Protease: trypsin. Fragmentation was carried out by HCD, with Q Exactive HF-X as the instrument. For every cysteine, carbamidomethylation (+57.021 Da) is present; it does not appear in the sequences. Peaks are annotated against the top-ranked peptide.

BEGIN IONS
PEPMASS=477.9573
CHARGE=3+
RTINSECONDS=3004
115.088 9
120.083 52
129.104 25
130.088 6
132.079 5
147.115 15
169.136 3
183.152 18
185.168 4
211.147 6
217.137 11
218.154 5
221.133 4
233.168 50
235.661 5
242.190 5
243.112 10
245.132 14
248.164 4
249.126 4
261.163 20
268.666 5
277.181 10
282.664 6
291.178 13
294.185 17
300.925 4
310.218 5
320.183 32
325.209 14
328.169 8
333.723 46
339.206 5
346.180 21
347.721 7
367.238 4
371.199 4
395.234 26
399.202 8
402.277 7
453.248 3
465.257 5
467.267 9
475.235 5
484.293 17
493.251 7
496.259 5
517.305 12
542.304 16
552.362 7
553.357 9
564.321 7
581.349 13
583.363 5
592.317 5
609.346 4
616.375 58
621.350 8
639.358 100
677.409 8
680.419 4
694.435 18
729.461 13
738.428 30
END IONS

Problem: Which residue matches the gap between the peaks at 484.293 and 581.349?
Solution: The distance between the peaks is 97.056, which fits the residue mass of proline (P), 97.053.

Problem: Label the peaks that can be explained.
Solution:
147.115  y_1+
294.185  y_2+
395.234  y_3+
542.304  y_4+
639.358  y_5+
320.183  y_5++
738.428  y_6+
242.190  b_2+
484.293  b_4+
581.349  b_5+
291.178  b_5++
694.435  b_6+
347.721  b_6++
129.104  y_1-H2O+
130.088  y_1-NH3+
621.350  y_5-H2O+
339.206  b_3-NH3+
467.267  b_4-NH3+
564.321  b_5-NH3+
282.664  b_5-NH3++
677.409  b_6-NH3+
553.357  a_5+
183.152  int PI-CO
211.147  int PI
217.137  int PF-CO
221.133  int FT-CO
243.112  int NQ
245.132  int PF
249.126  int FT
310.218  int PIV
328.169  int PFT-H2O
346.180  int PFT
493.251  int PFTF
120.083  immonium F

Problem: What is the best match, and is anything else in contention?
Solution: IKNQPIVPFTFK (0.99)

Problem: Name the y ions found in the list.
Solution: y1, y2, y3, y4, y5 and y6.

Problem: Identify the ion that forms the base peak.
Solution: The identity of the m/z 639.358 peak is y_5+: the last 5 residues (PFTFK), charge 1+.